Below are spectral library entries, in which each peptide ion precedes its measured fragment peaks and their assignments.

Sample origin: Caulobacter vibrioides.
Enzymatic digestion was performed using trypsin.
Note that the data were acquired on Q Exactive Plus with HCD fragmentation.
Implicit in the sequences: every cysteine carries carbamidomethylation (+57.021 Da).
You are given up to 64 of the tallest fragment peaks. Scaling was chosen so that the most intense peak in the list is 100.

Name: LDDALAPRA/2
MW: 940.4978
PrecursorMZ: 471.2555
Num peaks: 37
70.066 13 immonium P
72.081 13
84.081 10
86.097 100 immonium L/I
101.072 2
102.055 3
120.073 2
120.081 16
129.103 11
130.065 3
136.076 25
143.081 2
147.113 2
157.133 3
175.119 9
183.112 3
191.118 2
201.123 11 a2+
229.118 8 b2+
230.080 3
249.160 17
343.209 6 y3+
344.146 5 b3+
404.223 3
414.243 11 y4+
517.310 7
527.334 14 y5+
598.366 8 y6+
600.346 13
664.346 6
665.340 2
713.395 13 y7+
763.409 3
764.396 2
827.410 2
828.411 8 y8+
829.427 2
Match confidence: almost certain, 99%